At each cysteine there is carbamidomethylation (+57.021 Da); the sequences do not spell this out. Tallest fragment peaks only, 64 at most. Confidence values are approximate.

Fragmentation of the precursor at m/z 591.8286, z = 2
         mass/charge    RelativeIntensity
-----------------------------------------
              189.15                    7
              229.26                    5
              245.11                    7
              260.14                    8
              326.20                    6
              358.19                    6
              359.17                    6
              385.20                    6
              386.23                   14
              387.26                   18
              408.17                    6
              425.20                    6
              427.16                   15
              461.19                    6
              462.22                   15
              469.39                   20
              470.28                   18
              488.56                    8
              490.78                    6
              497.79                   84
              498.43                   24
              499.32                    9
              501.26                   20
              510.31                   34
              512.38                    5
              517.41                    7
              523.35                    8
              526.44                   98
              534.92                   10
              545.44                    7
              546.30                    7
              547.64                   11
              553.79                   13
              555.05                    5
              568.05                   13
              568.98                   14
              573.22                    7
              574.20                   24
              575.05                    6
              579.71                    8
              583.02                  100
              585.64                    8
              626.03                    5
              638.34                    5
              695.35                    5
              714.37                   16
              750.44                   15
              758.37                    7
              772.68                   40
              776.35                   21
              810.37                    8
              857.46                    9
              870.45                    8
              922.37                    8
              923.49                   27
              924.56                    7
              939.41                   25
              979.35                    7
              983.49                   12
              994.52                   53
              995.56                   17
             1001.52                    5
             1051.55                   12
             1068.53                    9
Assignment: AQLRPEDLAGL
Confidence: confident, 99%
Mods: none; Precursor error: +1.9 ppm; Intensity explained: 48%; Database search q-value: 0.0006; Protein match: Vasorin (VASN, Q6EMK4); Termini: one end was not made by the enzyme; Order not fixed by the main ion series: A1-Q2, P5-E6
Fragment matches: 583.02 [prec-18^2+]; 526.44 [b10^2+]; 497.79 [b9^2+]; 994.52 [b9]; 923.49 [b8]; 469.39 [b4]; 995.56 [b9 M+1]; 714.37 [y7]; 462.22 [b8^2+]; 983.49 [y9]; 1051.55 [b10]; 870.45 [y8]; 810.37 [b7]; 260.14 [y3]; 189.15 [y2]; 924.56 [b8 M+1]; 695.35 [b6]

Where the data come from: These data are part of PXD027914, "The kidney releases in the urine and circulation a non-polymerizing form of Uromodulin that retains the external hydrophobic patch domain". Sample source (organism): Homo sapiens. Experimental condition: method: Orbitrap Fusion Lumos, chymotrypsin digest, CID. Protease for the digest: chymotrypsin. Fragmented by CID. Expect fragment mass errors of up to 0.5 m/z.